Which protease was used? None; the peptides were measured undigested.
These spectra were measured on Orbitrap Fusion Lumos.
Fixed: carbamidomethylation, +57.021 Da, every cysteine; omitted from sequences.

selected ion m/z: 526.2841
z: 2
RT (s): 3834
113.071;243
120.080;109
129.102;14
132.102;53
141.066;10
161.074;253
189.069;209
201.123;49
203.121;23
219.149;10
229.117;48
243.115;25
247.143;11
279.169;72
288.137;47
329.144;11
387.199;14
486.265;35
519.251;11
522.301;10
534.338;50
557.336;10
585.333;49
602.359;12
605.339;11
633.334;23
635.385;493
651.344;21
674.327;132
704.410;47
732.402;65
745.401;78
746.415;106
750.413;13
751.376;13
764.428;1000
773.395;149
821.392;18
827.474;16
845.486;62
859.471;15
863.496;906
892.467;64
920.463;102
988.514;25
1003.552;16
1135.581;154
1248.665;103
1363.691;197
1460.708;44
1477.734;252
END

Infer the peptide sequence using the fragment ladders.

A neutral mass of 1050.554 Da follows from the precursor at m/z 526.2841 with charge 2+.

The y ladder begins at 19.018 (water plus a proton) and is read from the C-terminus:
y1 132.102: +113.084 = L/I
y2 279.169: +147.067 = F
y4 534.338: +255.169 = a gap that fits R + V (order open)
y5 635.385: +101.047 = T
y6 764.428: +129.043 = E
y7 863.496: +99.068 = V
From the last y ion up to MH+: 188.06 = a gap that fits G + M, or S + T (order open)

We read the b series from the N-terminus, starting from a proton (1.007):
b2 189.069: +188.062 = a gap that fits G + M, or S + T (order open)
b3 288.137: +99.068 = V
b(n) 674.327: +386.190 = a gap of unknown composition
b(n) 773.395: +99.068 = V
b(n) 920.463: +147.068 = F
Remaining mass between the last b ion and MH+ - H2O: 113.09 = L/I

b 674.327 plus y 534.338 differs from the neutral mass plus two protons by 156.10 = R

These steps get as far as {188.062}VETRVFL, leaving the gaps open. L is written for L/I.

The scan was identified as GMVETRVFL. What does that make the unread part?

188.062 = GM (calculated 188.062)
Its calculated mass is 1050.553 Da, and the precursor gives 1050.554.

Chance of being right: 99%
Assignments: 764.43 -> y6; 863.50 -> y7; 635.39 -> y5; 161.07 -> a2; 189.07 -> b2; 773.40 -> b7; 674.33 -> b6; 120.08 -> imm. F; 746.42 -> y6-H2O; 920.46 -> b8; 745.40 -> a7; 279.17 -> y2; 892.47 -> a8; 845.49 -> y7-H2O; 132.10 -> y1; 534.34 -> y4; 201.12 -> int VE-CO; 229.12 -> int VE; 288.14 -> b3; 486.27 -> int VETR; 387.20 -> b7++; 247.14 -> int VF; 219.15 -> int VF-CO